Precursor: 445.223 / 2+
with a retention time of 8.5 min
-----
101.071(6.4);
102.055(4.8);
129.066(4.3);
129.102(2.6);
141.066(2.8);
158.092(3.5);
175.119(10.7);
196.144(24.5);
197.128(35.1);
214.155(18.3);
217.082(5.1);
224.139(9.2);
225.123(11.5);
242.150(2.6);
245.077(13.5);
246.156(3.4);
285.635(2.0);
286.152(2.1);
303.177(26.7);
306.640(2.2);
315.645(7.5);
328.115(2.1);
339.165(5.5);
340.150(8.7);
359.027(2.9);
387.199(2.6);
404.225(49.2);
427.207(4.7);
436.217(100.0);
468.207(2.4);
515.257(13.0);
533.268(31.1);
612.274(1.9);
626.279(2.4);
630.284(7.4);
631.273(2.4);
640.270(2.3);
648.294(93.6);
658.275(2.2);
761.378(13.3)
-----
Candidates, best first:
- QLDETGAR (0.99)
Explained intensity: 84%
Cleavages seen: 7 of 7
Precursor neutral mass: 888.431 Da
Stretches of unproven order: none
Annotation: 101.07: a1, 102.06: E immonium, 129.07: int. GA, 158.09: y1-NH3, 175.12: y1, 214.16: a2, 217.08: int. DE-CO, 224.14: b2-H2O, 225.12: b2-NH3, 242.15: b2, 245.08: int. DE, 246.16: y2, 286.15: y3-NH3, 303.18: y3, 315.65: y6-H2O^2+, 339.17: b3-H2O, 340.15: b3-NH3, 387.20: y4-NH3, 404.23: y4, 436.22: precursor-H2O^2+, 468.21: b4-H2O, 515.26: y5-H2O, 533.27: y5, 626.28: b6-H2O, 630.28: y6-H2O, 631.27: y6-NH3, 648.29: y6, 761.38: y7

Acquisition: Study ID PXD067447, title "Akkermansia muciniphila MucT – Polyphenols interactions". In terms of species, the sample is from Akkermansia muciniphila ATCC BAA-835. Conditions of this sample: strain: MucT (ATCC BAA-835); material: cells; medium: basal medium; treatment: vehicle control; time: 12 h. Digested with trypsin. The instrument in this experiment was Orbitrap Exploris 480; ions were fragmented by HCD.